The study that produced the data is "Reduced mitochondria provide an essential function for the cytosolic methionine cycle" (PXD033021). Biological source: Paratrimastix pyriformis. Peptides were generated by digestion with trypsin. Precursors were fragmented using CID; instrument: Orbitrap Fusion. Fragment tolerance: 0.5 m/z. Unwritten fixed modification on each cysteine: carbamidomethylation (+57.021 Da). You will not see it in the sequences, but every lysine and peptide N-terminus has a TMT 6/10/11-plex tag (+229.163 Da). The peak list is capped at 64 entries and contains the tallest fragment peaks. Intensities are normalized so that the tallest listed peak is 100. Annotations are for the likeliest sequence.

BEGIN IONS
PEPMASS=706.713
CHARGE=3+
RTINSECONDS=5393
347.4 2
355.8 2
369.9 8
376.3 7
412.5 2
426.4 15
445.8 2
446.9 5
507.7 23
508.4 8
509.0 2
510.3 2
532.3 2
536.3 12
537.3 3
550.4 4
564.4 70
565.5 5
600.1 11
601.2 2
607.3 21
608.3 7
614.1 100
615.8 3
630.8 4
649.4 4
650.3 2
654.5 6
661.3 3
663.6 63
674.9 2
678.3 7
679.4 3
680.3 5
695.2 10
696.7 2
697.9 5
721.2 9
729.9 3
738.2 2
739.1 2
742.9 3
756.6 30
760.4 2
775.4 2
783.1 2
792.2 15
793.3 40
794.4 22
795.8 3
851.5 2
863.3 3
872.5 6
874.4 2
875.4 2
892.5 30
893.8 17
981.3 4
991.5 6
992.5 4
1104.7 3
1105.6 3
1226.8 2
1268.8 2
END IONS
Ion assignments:
376.3  y1 +K
536.3  y2 +C
607.3  y3 +A
678.3  y4 +A
793.3  y5 +N[Deamidated]
892.5  y6 +V
446.9  y6^2
991.5  y7 +V
1104.7  y8 +L
369.9  b4^2
851.5  b5 +L
426.4  b5^2
507.7  b6^2 +Y
564.4  b7^2 +L
614.1  b8^2 +V
663.6  b9^2 +V
756.6  b11^2 +N[Deamidated]A
792.2  b12^2 +A
661.3  y4-17
775.4  y5-18
874.4  y6-18
654.5  b9-18^2
721.2  b4-17 or b10^2
537.3  y2+i
608.3  y3+i
679.4  y4+i
794.4  y5+i
992.5  y7+i
1105.6  y8+i
Sequences that fit:
1. CPNHLYLVVN[Deamidated]AACK (fairly confident)
Cleavages seen: 10 of 13
Observed mass: 2117.117 Da
Residues the ladder does not order: C1-H4